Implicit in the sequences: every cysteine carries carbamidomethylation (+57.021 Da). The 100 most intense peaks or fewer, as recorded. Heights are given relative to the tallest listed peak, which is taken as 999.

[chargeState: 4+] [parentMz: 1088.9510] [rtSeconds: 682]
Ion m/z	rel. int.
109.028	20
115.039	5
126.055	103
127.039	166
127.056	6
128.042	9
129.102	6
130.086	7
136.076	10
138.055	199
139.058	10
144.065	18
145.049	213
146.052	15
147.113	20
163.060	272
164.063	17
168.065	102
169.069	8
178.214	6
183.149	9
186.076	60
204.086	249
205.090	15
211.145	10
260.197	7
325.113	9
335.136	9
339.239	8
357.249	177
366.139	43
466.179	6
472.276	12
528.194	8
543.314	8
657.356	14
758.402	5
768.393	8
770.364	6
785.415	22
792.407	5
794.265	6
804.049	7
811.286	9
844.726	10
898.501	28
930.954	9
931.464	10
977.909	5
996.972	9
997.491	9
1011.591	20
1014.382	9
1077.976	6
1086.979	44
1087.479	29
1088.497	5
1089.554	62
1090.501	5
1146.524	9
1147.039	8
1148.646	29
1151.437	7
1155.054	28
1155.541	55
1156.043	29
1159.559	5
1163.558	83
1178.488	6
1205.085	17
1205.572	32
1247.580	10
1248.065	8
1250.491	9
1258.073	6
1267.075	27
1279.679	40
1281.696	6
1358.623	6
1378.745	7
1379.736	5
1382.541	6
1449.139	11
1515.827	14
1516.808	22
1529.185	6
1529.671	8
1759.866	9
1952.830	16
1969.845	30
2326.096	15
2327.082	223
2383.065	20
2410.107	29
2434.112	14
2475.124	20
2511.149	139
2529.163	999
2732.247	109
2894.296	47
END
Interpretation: YGN(+2026.69)MTEDHVMHLLQNADPLK
Conf.: fairly high
Other contenders: n/a
Mods: an N-glycan of composition HexNAc2Hex10 on N3; Precursor error: -0.1 ppm; Explained intensity: 56%; Cleavages seen: 10 of 19; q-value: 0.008; Residues whose order the peaks leave open: Y1-D7, H8-V9, N15-A16, P18-L19
Ion assignments: 129.10 = y1-H2O, 136.08 = immonium Y, 138.06 = HexNAc fragment oxonium, 139.06 = HexNAc fragment oxonium isotope, 144.07 = HexNAc fragment oxonium, 147.11 = y1, 168.07 = HexNAc-2H2O oxonium, 169.07 = HexNAc-2H2O oxonium isotope, 183.15 = int. PL-CO, 186.08 = HexNAc-H2O oxonium, 204.09 = HexNAc oxonium, 205.09 = HexNAc oxonium isotope, 211.15 = int. PL, 339.24 = y3-H2O, 357.25 = y3, 366.14 = HexHexNAc oxonium, 472.28 = y4, 657.36 = y6, 785.42 = y7, 898.50 = y8, 1011.59 = y9, 1148.65 = y10, 1163.56 = Y0++, 1279.68 = y11, 1515.83 = y13, 1952.83 = b17-NH3, 1969.85 = b17, 2326.10 = Y0, 2529.16 = Y1, 2732.25 = Y2, 2894.30 = Y3

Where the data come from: The sample: material: cells. The digestion used trypsin. The measurements were made on Orbitrap Fusion Lumos.